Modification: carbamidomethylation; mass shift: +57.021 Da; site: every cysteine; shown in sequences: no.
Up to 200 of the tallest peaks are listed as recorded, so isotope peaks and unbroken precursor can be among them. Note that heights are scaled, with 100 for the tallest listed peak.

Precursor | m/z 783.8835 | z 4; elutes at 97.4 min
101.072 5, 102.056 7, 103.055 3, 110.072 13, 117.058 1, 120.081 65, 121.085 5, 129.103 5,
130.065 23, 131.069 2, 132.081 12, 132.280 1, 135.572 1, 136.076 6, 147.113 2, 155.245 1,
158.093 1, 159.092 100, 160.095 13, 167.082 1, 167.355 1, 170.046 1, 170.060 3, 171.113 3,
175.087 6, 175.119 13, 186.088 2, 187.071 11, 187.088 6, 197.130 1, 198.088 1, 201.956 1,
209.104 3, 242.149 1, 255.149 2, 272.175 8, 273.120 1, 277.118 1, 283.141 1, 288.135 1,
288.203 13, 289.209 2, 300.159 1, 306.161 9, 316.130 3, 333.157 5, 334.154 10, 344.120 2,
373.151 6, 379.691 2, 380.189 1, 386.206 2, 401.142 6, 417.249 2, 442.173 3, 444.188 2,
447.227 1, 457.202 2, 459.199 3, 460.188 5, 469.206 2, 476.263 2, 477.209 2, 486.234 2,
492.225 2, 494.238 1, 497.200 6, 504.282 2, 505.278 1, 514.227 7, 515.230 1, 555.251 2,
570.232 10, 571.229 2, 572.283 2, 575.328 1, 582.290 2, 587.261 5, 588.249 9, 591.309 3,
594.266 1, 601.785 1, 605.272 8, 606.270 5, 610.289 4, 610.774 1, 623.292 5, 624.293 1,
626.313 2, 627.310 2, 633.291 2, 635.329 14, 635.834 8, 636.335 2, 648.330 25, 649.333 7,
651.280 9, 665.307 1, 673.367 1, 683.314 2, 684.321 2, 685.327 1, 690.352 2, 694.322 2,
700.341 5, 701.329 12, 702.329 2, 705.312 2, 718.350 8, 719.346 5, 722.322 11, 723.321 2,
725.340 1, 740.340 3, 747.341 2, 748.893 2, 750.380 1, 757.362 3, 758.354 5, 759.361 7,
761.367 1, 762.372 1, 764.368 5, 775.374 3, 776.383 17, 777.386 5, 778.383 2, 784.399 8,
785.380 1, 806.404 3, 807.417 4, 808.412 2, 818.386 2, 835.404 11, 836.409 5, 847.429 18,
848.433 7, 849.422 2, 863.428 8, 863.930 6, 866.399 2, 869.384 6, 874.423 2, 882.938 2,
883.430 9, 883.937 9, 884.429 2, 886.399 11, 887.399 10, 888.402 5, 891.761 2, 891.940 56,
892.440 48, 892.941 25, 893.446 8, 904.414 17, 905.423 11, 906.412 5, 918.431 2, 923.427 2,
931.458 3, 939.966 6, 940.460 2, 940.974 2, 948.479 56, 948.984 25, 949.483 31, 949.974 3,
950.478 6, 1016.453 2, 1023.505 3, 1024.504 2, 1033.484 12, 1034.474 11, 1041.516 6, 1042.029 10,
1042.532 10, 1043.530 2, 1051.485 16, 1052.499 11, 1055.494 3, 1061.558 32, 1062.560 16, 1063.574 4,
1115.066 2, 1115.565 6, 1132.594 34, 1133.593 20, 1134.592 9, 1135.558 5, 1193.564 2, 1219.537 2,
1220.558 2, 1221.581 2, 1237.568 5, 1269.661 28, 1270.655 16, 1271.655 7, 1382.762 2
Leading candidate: QGFGSQLGEFWLGNDNIHALTAQGSSELR, probability 0.99
PTMs: none
Calculated mass: 3131.5061 Da
Precursor mass error: -0.4 ppm
Explained intensity: 74%
Protein's organism: Homo sapiens
Residues the ladder does not order: Q1-G2, G4-S5, N16-I17
Peak identities: [(101.07, "a1"), (102.06, "E immonium"), (110.07, "H immonium"), (120.08, "F immonium"), (121.09, "F immonium 13C"), (158.09, "a2"), (159.09, "W immonium"), (160.10, "W immonium 13C"), (171.11, "int LG"), (175.12, "y1"), (186.09, "b2"), (187.07, "int GE"), (209.10, "int HA"), (242.15, "int QL"), (273.12, "int GSQ"), (277.12, "int EF"), (288.20, "y2"), (289.21, "y2 13C"), (306.16, "int FW-28"), (316.13, "b3-17"), (333.16, "b3"), (334.15, "int FW"), (344.12, "int NDN"), (373.15, "b4-17"), (379.69, "y7-18^2+"), (380.19, "y7-18^2+ 13C"), (386.21, "int GSQL"), (401.14, "int GNDN"), (417.25, "y3"), (447.23, "int LGEF"), (457.20, "int NDNI"), (459.20, "b5-18"), (460.19, "b5-17"), (477.21, "b5"), (504.28, "y4"), (587.26, "b6-18"), (588.25, "b6-17"), (591.31, "y5"), (605.27, "b6"), (606.27, "b6 13C"), (635.33, "y12^2+"), (635.83, "y12^2+ 13C"), (636.34, "y12^2+ 13C2"), (648.33, "y6"), (649.33, "y6 13C"), (690.35, "a7"), (700.34, "b7-18"), (701.33, "b7-17"), (702.33, "b7-17 13C"), (718.35, "b7"), (748.89, "y14^2+"), (757.36, "b8-18"), (758.35, "b8-17"), (759.36, "y7-17"), (775.37, "b8"), (776.38, "y7"), (777.39, "y7 13C"), (778.38, "y7 13C2"), (806.40, "y15^2+"), (847.43, "y8"), (848.43, "y8 13C"), (863.43, "y16^2+"), (863.93, "y16^2+ 13C"), (882.94, "y17-18^2+"), (883.43, "y17-17^2+"), (883.94, "y17-17^2+ 13C"), (886.40, "b9-18"), (887.40, "b9-18 13C"), (888.40, "b9-18 13C2"), (891.94, "y17^2+"), (892.44, "y17^2+ 13C"), (892.94, "y17^2+ 13C2"), (893.45, "y17^2+ 13C3"), (904.41, "b9"), (905.42, "b9 13C"), (931.46, "y9-17"), (939.97, "y18-17^2+"), (940.46, "y18-17^2+ 13C"), (948.48, "y9"), (949.48, "y9 13C"), (950.48, "y9 13C2"), (1033.48, "b10-18"), (1041.52, "y19^2+"), (1051.49, "b10"), (1061.56, "y10"), (1062.56, "y10 13C"), (1115.07, "y20^2+"), (1115.57, "y11-17"), (1132.59, "y11"), (1133.59, "y11 13C"), (1134.59, "y11 13C2"), (1219.54, "b11-18"), (1237.57, "b11"), (1269.66, "y12"), (1270.66, "y12 13C"), (1271.66, "y12 13C2")]

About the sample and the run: Species: Homo sapiens. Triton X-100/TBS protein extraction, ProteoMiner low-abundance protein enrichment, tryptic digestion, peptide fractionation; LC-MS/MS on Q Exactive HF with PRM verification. Experimental condition: material: kidney tissue; method: LC-MS/MS, Q Exactive HF. Protease for the digest: trypsin. Fragmentation used: HCD.